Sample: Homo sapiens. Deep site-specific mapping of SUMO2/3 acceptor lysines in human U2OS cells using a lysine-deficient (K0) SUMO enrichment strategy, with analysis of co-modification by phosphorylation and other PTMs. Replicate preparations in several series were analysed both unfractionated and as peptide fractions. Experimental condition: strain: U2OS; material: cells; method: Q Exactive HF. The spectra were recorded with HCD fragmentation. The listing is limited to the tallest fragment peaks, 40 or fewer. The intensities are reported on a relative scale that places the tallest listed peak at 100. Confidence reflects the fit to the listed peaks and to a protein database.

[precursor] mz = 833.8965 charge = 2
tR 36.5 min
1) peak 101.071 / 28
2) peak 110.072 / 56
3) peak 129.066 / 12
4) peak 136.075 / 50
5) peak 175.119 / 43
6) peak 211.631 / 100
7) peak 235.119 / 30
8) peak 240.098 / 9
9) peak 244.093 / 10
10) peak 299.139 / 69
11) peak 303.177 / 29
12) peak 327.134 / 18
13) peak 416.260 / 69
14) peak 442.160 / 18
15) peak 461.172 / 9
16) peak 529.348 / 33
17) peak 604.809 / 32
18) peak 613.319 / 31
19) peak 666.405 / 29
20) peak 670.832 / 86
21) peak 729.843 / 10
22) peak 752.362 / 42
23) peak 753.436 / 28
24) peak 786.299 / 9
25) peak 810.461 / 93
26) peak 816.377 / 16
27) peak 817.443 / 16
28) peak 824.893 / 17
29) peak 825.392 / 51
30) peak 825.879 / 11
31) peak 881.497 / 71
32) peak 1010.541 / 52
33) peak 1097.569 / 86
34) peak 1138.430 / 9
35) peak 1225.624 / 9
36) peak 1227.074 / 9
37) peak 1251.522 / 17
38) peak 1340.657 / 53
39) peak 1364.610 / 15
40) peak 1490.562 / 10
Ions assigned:
- y1 +R, 175.12
- y2 +Q, 303.18
- y3 +I, 416.26
- y4 +I, 529.35
- y5 +H, 666.41
- y6 +S, 753.44
- y7 +G, 810.46
- y8 +A, 881.50
- y9 +E, 1010.54
- y10 +S, 1097.57
- y11 +Q, 1225.62
- y11 2+, 613.32
- y12 +N(deam), 1340.66
- y12 2+, 670.83
- y13 2+ +Y, 752.36
- b2 +YY, 327.13
- b3 +N(deam), 442.16
- b6 +QSE, 786.30
- b10, 1138.43
- b11 +I, 1251.52
- b12 +I, 1364.61
- y11-NH3 2+, 604.81
- a2, 299.14
- prec-H2O 2+, 824.89
- int(AG), 129.07
- int(N(deam)Q), 244.09
- immonium Q, 101.07
- immonium H, 110.07
- immonium Y, 136.08
Match: YYN(deam)QSEAGSHIIQR
Confidence: 0.99
Could also be: -
Monoisotopic mass: 1665.7747 Da
Matched intensity: 80%
Observed mass: 1665.778 Da
Order taken from the database: none